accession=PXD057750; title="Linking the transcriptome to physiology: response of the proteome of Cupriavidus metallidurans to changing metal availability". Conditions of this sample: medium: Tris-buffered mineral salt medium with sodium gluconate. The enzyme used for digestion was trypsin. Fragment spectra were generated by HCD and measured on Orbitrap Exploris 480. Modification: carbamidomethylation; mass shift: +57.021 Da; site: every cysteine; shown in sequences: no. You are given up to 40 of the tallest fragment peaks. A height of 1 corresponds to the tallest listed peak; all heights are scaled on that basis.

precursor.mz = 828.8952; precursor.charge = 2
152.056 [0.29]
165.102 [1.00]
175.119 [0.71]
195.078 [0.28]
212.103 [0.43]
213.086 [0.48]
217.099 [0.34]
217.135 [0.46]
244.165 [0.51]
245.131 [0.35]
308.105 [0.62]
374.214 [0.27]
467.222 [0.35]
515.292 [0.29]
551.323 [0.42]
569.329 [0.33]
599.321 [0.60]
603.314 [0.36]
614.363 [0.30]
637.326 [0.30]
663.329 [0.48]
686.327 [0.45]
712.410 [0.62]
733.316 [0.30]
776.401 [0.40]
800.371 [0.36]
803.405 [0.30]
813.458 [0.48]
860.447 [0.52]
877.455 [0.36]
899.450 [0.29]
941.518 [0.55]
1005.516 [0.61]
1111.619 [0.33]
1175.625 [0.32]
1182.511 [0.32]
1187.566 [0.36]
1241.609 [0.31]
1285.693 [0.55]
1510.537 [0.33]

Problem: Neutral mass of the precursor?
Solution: 1655.776 Da; that is (m/z − 1.00728) times 2.

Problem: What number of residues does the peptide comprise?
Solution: 15 residues long.

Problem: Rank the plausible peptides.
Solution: FCSSGLQTIAM(ox)AAQR (99%)

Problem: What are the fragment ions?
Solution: 175.119 y1, 308.105 b2, 374.214 y3, 663.329 y6, 712.410 y7-CH4SO, 776.401 y7, 813.458 y8-CH4SO, 877.455 y8, 941.518 y9-CH4SO, 1005.516 y9, 1111.619 y11-CH4SO, 1175.625 y11, 1285.693 y13-CH4SO

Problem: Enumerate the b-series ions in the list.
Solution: b2.

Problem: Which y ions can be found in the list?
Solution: y1, y3, y6, y7, y8, y9 and y11.

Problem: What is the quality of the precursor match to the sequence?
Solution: The calculated value is m/z 828.8953, and the resulting error is -0.1 ppm.